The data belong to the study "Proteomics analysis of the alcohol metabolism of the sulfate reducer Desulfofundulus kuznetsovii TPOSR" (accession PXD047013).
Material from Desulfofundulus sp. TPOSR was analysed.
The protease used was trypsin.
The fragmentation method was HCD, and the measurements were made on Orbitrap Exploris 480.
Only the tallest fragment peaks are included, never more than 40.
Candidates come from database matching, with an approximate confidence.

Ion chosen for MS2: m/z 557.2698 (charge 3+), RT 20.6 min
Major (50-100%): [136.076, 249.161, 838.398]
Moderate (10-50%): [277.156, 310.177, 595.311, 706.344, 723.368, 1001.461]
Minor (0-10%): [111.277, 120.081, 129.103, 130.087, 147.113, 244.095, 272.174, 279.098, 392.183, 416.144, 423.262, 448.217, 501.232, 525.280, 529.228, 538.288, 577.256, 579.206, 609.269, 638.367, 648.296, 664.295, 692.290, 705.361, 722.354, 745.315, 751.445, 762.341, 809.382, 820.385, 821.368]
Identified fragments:
136.076: immonium Y
762.341: y7
577.256: y5
648.296: y6
448.217: y4
609.269: b5
745.315: y7-NH3
809.382: b7
722.354: b6
Putative IDs:
1. KEGMYISVNAEDASR	0.99
Molecular formula: C69H112N20O26S
Theoretical neutral mass: 1668.7777 Da
Mass error: +5.9 ppm
Bonds covered: 7 of 14
Observed mass: 1668.788 Da
Stretches of unproven order: K1-Y5, D12-R15